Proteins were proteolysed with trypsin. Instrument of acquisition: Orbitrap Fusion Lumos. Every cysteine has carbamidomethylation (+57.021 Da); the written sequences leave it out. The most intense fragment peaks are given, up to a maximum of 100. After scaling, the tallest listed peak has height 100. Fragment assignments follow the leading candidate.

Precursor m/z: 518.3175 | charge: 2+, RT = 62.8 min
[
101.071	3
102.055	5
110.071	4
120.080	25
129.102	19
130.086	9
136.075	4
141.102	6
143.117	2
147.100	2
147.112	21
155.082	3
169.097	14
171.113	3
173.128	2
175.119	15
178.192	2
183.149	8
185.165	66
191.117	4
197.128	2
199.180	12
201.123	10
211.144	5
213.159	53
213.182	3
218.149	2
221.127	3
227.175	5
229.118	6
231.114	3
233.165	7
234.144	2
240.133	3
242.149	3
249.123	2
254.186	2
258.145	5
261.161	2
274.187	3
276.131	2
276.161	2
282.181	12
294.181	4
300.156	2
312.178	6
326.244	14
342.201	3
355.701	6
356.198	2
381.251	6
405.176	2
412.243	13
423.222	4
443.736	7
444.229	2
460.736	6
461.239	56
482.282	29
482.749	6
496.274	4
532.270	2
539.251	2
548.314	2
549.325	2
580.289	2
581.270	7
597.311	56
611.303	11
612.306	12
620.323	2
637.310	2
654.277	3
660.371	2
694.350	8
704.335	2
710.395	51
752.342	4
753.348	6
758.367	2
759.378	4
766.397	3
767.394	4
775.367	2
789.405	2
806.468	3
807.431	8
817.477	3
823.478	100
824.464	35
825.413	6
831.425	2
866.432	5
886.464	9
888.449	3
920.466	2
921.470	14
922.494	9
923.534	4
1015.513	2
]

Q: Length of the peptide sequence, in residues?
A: 9 residues.

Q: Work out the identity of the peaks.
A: 823.478 (y7+) | 185.165 (a2+) | 597.311 (y5+) | 213.159 (b2+) | 710.395 (y6+) | 482.282 (y4+) | 175.119 (y1+) | 326.244 (b3+) | 412.243 (y7++) | 199.180 (LL-CO internal) | 312.178 (y2+) | 355.701 (y6++) | 227.175 (LL internal) | 110.071 (imm(H)) | 171.113 (GI internal) | 143.117 (GI-CO internal) | 580.289 (y5-NH3+)

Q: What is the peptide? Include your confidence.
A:
1) LVLLDGIHR (99%)
Probable co-eluting peptide: DILIQYDR, charge 2, m/z 518.28; its peaks: 229.118 (b2+) | 342.201 (b3+) | 581.270 (y4+) | 694.350 (y5+) | 807.431 (y6+)